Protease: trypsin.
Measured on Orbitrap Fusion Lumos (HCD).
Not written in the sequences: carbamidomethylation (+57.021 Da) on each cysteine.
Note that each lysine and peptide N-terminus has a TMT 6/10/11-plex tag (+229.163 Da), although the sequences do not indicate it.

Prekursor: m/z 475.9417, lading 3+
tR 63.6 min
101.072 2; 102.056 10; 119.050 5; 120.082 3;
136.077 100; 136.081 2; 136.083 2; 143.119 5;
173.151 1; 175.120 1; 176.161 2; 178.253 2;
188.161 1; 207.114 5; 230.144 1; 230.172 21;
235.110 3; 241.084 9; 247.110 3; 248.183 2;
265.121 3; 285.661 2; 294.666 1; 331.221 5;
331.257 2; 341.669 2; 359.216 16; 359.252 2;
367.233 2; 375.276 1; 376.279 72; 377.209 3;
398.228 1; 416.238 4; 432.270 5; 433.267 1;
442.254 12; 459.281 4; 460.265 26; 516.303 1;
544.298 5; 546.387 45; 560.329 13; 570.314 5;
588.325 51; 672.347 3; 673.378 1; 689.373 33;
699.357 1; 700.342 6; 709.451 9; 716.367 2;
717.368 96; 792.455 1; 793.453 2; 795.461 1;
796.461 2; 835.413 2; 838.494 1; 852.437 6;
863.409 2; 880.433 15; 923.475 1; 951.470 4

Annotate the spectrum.
* 101.072 = imm Q
* 102.056 = imm E
* 136.077 = imm Y
* 207.114 = internal-YA-CO
* 230.172 = tag ion
* 235.110 = internal-YA
* 331.221 = a1
* 359.216 = b1
* 359.252 = y1-NH3
* 376.279 = y1
* 432.270 = a2
* 442.254 = b2-H2O
* 460.265 = b2
* 546.387 = y3
* 560.329 = a3
* 570.314 = b3-H2O
* 588.325 = b3
* 689.373 = a4
* 699.357 = b4-H2O
* 700.342 = b4-NH3
* 709.451 = y4
* 717.368 = b4
* 838.494 = y5
* 852.437 = a5
* 863.409 = b5-NH3
* 880.433 = b5
* 923.475 = a6
* 951.470 = b6

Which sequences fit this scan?
1. ETQEYAVK | 0.99

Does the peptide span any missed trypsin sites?
No, none.

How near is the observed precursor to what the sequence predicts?
The calculated value is m/z 475.9378, and the resulting error is +8.1 ppm.